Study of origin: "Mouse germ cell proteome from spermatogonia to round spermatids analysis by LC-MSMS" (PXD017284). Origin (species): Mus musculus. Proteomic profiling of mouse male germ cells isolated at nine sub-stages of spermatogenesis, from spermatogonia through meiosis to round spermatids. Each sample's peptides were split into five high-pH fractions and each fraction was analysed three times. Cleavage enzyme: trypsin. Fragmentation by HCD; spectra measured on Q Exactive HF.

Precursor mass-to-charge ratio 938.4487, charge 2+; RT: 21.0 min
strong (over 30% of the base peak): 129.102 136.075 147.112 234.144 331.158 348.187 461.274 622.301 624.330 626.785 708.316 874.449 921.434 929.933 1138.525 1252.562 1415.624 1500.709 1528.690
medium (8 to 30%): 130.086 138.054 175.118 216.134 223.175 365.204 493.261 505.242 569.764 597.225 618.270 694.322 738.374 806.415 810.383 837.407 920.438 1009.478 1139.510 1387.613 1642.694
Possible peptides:
  RAHQESTQAENYLNSK - 99%
Modifications: none; Chemical formula: C77H122N26O29; Calculated monoisotopic mass: 1874.8871 Da; Intensity explained: 74%; Bonds covered: 11 of 15; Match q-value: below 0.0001; Species: Mus musculus; Observed mass: 1874.883 Da; Residues whose order the peaks leave open: R1-H3, S6-T7, Q8-A9
Fragment assignments: 129.102 y1-H2O; 130.086 y1-NH3; 136.075 imm Y; 147.112 y1; 216.134 y2-H2O; 234.144 y2; 331.158 y3-NH3; 348.187 y3; 365.204 b3; 461.274 y4; 493.261 b4; 505.242 b9^2; 569.764 b10^2; 618.270 b11-NH3^2; 622.301 b5; 624.330 y5; 626.785 b11^2; 708.316 b12^2; 738.374 y6; 810.383 b7; 929.933 prec-NH3^2; 1009.478 b9; 1138.525 b10; 1252.562 b11; 1415.624 b12